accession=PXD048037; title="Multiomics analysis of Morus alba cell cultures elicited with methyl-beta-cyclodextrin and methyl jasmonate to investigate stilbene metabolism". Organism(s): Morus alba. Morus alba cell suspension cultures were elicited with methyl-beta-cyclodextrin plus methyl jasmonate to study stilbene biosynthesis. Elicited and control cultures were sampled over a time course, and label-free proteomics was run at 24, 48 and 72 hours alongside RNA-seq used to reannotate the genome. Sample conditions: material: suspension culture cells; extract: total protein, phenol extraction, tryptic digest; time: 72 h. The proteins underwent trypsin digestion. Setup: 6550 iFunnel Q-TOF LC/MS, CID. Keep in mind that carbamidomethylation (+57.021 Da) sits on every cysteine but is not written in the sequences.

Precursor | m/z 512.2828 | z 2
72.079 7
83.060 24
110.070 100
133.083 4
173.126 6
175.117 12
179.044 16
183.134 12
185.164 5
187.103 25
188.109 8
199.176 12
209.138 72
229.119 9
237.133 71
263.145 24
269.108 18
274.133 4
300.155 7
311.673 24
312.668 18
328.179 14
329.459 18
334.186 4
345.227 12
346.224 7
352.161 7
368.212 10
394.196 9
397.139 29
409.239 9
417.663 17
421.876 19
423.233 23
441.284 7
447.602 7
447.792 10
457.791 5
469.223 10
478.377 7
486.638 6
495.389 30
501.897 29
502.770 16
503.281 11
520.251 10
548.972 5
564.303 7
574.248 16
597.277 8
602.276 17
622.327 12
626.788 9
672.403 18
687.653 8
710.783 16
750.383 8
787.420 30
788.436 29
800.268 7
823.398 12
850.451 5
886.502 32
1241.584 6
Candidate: HVDVLDAVR (prob. 99%)
Modifications: none; Formula: C44H74N14O14; Theoretical neutral mass: 1022.5509 Da; Mass error: +0.2 ppm; Matched intensity: 37%; Bonds covered: 7 of 8; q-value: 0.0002
Assignments:
72.079 7 imm. V
83.060 24 ?
110.070 100 imm. H
133.083 4 ?
173.126 6 ?
175.117 12 y1
179.044 16 ?
183.134 12 ?
185.164 5 ?
187.103 25 ?
188.109 8 ?
199.176 12 ?
209.138 72 a2
229.119 9 ?
237.133 71 b2
263.145 24 ?
269.108 18 ?
274.133 4 ?
300.155 7 internal LDA
311.673 24 ?
312.668 18 ?
328.179 14 ?
329.459 18 ?
334.186 4 ?
345.227 12 y3
346.224 7 ?
352.161 7 b3
368.212 10 ?
394.196 9 ?
397.139 29 ?
409.239 9 ?
417.663 17 ?
421.876 19 ?
423.233 23 ?
441.284 7 ?
447.602 7 ?
447.792 10 ?
457.791 5 ?
469.223 10 ?
478.377 7 ?
486.638 6 ?
495.389 30 ?
501.897 29 ?
502.770 16 ?
503.281 11 parent-18^2
520.251 10 ?
548.972 5 ?
564.303 7 b5
574.248 16 ?
597.277 8 ?
602.276 17 ?
622.327 12 ?
626.788 9 ?
672.403 18 y6
687.653 8 ?
710.783 16 ?
750.383 8 b7
787.420 30 y7
788.436 29 ?
800.268 7 ?
823.398 12 ?
850.451 5 ?
886.502 32 y8
1241.584 6 ?